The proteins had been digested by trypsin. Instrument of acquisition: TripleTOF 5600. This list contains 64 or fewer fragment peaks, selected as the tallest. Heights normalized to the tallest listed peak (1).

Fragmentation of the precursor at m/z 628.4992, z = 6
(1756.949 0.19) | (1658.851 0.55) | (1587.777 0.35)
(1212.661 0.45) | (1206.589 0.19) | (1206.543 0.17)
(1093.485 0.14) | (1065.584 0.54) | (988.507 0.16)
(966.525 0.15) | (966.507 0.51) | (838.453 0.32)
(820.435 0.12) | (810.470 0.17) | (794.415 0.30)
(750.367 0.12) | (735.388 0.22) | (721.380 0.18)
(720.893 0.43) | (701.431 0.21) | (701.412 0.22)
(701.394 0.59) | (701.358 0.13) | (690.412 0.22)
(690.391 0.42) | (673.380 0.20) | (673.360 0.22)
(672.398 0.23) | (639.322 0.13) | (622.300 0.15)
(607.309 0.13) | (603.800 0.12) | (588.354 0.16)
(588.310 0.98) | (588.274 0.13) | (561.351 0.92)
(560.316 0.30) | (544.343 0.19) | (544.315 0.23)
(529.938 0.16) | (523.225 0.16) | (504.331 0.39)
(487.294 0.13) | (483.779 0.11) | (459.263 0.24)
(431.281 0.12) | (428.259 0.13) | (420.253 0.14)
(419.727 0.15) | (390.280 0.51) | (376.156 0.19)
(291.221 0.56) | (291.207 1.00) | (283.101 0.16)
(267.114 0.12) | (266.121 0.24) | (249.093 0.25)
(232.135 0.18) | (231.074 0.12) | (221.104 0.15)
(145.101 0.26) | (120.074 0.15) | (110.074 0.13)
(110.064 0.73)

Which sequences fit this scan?
- (itraq4)-SLNELHQVFLDM(ox)AVLVEHQGAQLDDIEGNVK(itraq4) [99%]

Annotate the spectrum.
110.074 is imm. H; 291.221 is y1; 376.156 is internal LDM(ox); 390.280 is y2; 419.727 is b6²⁺; 431.281 is a3; 459.263 is b3; 487.294 is y3-NH3; 504.331 is y3; 523.225 is internal FLDM(ox); 544.315 is y4-NH3; 560.316 is a4; 561.351 is y4; 588.310 is b4; 673.360 is y11²⁺; 690.391 is y5; 701.394 is b5; 720.893 is b11²⁺; 794.415 is b12²⁺; 820.435 is b6-H2O; 838.453 is b6; 966.507 is b7; 988.507 is b25³⁺; 1065.584 is b8; 1212.661 is b9; 1587.777 is b12; 1658.851 is b13

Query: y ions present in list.
y1, y2, y3, y4, y5 and y11.

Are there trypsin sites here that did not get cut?
The peptide contains none.

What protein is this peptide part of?
Syntaxin-122 (SYP122, Q9SVC2), residues 229 to 259; the same sequence is also encoded elsewhere (other genes: 1).